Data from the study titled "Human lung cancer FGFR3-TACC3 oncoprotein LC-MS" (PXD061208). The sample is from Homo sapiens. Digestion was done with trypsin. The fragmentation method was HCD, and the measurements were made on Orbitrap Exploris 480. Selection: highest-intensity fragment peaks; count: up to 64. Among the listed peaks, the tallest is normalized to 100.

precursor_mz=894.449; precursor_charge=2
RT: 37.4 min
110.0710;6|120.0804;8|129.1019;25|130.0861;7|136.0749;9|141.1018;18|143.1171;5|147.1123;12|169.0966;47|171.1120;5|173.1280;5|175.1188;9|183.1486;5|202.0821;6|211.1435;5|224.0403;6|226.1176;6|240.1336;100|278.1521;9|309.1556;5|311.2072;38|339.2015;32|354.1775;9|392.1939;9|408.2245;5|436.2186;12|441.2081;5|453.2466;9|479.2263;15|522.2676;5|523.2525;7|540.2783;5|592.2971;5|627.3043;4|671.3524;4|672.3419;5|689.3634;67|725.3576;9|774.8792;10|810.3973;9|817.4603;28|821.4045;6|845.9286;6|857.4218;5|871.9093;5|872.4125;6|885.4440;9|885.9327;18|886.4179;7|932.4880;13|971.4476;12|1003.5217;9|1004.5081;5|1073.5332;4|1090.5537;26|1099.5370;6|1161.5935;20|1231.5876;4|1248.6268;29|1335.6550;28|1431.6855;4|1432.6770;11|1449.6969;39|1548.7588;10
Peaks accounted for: 129.1019 (y1-H2O) | 130.0861 (y1-NH3) | 141.1018 (a2) | 143.1171 (AV-CO internal) | 147.1123 (y1) | 169.0966 (b2) | 171.1120 (AV internal) | 183.1486 (PL-CO internal) | 202.0821 (NS internal) | 211.1435 (PL internal) | 240.1336 (b3) | 278.1521 (y2) | 311.2072 (a4) | 339.2015 (b4) | 392.1939 (y3) | 436.2186 (b5-NH3) | 453.2466 (b5) | 479.2263 (y4) | 522.2676 (b6-H2O) | 523.2525 (b6-NH3) | 540.2783 (b6) | 627.3043 (b7) | 671.3524 (y6-H2O) | 672.3419 (y6-NH3) | 689.3634 (y6) | 725.3576 (y14^2) | 774.8792 (y15^2) | 810.3973 (y16^2) | 817.4603 (y7) | 821.4045 (b17^2) | 845.9286 (y17^2) | 885.4440 (prec-H2O^2) | 885.9327 (prec-NH3^2) | 932.4880 (y8) | 971.4476 (b11) | 1003.5217 (y9) | 1073.5332 (y10-NH3) | 1090.5537 (y10) | 1099.5370 (b12) | 1161.5935 (y11) | 1231.5876 (y12-NH3) | 1248.6268 (y12) | 1335.6550 (y13) | 1431.6855 (y14-H2O) | 1432.6770 (y14-NH3) | 1449.6969 (y14) | 1548.7588 (y15)
Proposed peptide: PAAVNSSASADKPLSNMK (confident)
PTMs: none | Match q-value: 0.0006 | Residues the ladder does not order: P13-L14